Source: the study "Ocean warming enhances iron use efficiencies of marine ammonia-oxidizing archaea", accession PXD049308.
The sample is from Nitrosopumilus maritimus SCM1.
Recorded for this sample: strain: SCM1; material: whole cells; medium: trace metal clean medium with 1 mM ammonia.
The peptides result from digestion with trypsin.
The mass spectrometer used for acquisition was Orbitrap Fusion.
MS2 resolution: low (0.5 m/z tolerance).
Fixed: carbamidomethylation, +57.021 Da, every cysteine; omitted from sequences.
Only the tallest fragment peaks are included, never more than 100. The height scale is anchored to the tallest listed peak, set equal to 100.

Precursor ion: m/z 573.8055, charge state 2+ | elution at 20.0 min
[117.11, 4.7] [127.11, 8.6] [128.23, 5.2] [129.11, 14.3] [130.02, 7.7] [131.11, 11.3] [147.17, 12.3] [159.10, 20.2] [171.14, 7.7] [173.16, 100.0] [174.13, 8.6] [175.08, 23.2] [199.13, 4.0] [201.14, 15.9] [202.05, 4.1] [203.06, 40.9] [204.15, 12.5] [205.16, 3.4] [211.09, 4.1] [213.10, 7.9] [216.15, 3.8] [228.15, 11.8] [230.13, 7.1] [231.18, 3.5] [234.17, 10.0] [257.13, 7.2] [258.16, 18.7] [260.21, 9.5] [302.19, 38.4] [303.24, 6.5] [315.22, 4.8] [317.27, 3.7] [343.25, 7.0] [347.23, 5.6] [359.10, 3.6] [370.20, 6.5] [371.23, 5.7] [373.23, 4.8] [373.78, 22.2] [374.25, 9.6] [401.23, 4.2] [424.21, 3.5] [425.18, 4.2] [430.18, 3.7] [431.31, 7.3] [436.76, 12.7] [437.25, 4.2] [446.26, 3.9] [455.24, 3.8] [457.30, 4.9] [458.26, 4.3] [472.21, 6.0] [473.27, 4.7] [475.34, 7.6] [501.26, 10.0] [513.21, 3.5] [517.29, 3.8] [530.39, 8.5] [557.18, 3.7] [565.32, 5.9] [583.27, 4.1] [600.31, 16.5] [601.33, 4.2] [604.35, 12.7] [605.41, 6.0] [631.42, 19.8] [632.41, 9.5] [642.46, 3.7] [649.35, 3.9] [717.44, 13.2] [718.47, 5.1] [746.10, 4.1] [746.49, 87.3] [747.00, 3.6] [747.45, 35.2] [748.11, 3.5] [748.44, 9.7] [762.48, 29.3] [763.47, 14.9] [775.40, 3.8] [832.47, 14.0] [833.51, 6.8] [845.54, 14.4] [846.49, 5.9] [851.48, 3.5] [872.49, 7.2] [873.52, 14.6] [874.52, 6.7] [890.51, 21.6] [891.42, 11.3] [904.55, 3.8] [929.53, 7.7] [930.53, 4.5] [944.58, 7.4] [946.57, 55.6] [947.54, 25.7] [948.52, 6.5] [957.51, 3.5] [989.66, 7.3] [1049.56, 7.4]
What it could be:
1. SINDLEQLSK | confident, 99%
PTMs: none; Monoisotopic mass: 1145.5928 Da; Share of listed intensity explained: 30%; Cleavages seen: 9 of 9; Species: Nitrosopumilus maritimus; Order not shown by the fragments: none
Assigned peaks: 129.11 is y(1)-H2O | 147.17 is y(1) | 173.16 is a(2) | 201.14 is b(2) | 216.15 is y(2)-H2O | 234.17 is y(2) | 315.22 is b(3) | 347.23 is y(3) | 430.18 is b(4) | 457.30 is y(4)-H2O | 475.34 is y(4) | 530.39 is y(9)++ | 604.35 is y(5) | 605.41 is y(5) M+1 | 717.44 is y(6) | 718.47 is y(6) M+1 | 832.47 is y(7) | 833.51 is y(7) M+1 | 929.53 is y(8)-NH3 | 930.53 is y(8)-NH3 M+1 | 946.57 is y(8) | 947.54 is y(8) M+1